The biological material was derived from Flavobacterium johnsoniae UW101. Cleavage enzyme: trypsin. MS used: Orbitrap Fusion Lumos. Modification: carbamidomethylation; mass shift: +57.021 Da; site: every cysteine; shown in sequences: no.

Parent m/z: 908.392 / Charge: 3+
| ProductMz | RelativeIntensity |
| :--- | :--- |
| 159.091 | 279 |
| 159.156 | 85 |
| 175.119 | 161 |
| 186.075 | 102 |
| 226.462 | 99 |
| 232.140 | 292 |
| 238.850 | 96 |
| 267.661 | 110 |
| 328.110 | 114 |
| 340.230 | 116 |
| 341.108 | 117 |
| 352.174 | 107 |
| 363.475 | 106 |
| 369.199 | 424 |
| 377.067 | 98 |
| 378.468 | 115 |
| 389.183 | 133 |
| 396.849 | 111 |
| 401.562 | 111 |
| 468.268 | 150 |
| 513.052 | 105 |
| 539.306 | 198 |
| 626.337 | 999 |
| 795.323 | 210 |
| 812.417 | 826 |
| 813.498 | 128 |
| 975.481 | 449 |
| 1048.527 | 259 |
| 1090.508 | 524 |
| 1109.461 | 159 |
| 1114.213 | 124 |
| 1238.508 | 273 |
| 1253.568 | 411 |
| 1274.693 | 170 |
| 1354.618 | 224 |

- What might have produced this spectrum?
  DN[+0.9840]GALDAHWGAEMTYDYWSAVHGR (high)

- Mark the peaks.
  y1 175.119, y2 232.140, y3 369.199, y4 468.268, y5 539.306, y6 626.337, y7 812.417, y8 975.481, y9 1090.508, y10 1253.568, y11 1354.618, b8 795.323, b11 1109.461, b12 1238.508, y3-NH3 352.174, b4-H2O 341.108, imm(W) 159.091

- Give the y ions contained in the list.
  y1, y2, y3, y4, y5, y6, y7, y8, y9, y10 and y11.

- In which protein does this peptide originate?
  Peptidase family M4, thermolysin (Fjoh_0886, A5FLJ5), residues 321 to 344.

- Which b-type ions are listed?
  b8, b11 and b12.

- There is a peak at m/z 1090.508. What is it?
  The m/z 1090.508 peak is y9, meaning the last 9 residues (DYWSAVHGR), charge 1+.